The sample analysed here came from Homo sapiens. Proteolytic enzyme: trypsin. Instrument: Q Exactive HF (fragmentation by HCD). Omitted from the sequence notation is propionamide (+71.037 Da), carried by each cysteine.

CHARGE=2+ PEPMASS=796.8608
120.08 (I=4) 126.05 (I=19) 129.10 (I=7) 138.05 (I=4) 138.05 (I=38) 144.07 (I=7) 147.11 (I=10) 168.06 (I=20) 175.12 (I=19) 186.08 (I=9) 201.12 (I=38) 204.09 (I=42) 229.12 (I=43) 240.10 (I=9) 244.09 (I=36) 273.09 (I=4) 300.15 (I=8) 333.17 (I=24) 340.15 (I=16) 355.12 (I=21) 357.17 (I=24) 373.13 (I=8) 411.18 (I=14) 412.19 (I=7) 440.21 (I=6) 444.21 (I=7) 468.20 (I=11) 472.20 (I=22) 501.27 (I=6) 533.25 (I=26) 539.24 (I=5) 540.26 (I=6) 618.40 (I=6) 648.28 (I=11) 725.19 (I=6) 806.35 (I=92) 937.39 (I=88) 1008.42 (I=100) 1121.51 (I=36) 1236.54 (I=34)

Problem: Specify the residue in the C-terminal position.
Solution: K, lysine.

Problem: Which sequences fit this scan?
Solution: VEQDLAMGTDAEGEK
Conf.: very high

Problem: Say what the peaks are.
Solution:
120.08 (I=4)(n/a) 126.05 (I=19)(n/a) 129.10 (I=7)(y1-H2O) 138.05 (I=4)(n/a) 138.05 (I=38)(n/a) 144.07 (I=7)(n/a) 147.11 (I=10)(y1) 168.06 (I=20)(n/a) 175.12 (I=19)(n/a) 186.08 (I=9)(n/a) 201.12 (I=38)(a2) 204.09 (I=42)(n/a) 229.12 (I=43)(b2) 240.10 (I=9)(n/a) 244.09 (I=36)(internal QD) 273.09 (I=4)(n/a) 300.15 (I=8)(internal DLA) 333.17 (I=24)(y3) 340.15 (I=16)(b3-NH3) 355.12 (I=21)(internal EQD-H2O) 357.17 (I=24)(b3) 373.13 (I=8)(internal EQD) 411.18 (I=14)(n/a) 412.19 (I=7)(n/a) 440.21 (I=6)(n/a) 444.21 (I=7)(y4-H2O) 468.20 (I=11)(n/a) 472.20 (I=22)(b4) 501.27 (I=6)(n/a) 533.25 (I=26)(y5) 539.24 (I=5)(n/a) 540.26 (I=6)(n/a) 618.40 (I=6)(n/a) 648.28 (I=11)(y6) 725.19 (I=6)(n/a) 806.35 (I=92)(y8) 937.39 (I=88)(y9) 1008.42 (I=100)(y10) 1121.51 (I=36)(y11) 1236.54 (I=34)(y12)